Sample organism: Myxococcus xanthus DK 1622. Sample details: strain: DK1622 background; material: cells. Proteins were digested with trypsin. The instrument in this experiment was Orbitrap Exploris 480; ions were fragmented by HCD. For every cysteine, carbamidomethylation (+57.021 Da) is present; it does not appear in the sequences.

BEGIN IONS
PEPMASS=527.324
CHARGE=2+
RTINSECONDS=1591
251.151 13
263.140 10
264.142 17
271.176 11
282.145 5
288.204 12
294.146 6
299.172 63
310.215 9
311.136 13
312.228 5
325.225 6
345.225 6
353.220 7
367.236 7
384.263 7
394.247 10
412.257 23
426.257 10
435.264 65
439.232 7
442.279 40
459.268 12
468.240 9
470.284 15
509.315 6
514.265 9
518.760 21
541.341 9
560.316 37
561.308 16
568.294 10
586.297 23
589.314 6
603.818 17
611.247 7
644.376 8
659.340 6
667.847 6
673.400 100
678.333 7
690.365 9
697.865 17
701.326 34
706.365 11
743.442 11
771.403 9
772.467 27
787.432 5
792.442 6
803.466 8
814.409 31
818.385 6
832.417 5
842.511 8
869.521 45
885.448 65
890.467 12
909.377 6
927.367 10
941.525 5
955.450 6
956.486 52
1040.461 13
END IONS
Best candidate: ALPVLTGNLR
Est. probability: 0.99
Explained intensity: 30%
Backbone bonds with an ion: 6 of 9
Protein: WD domain G-beta repeat/PBS lyase HEAT-like repeat protein (MXAN_0142, Q1DFZ8)
Residues: 1030-1039
Taxon: Myxococcus xanthus
Precursor neutral mass: 1052.633 Da
Residues the ladder does not order: A1-L2, G7-N8, L9-R10
Fragment ions:
y6	673.400
y8(2+)	435.264
y8	869.521
y5	560.316
y7	772.467
y2	288.204
y4	459.268
y2-NH3	271.176
y8-H2O(2+)	426.257
int LPV	310.215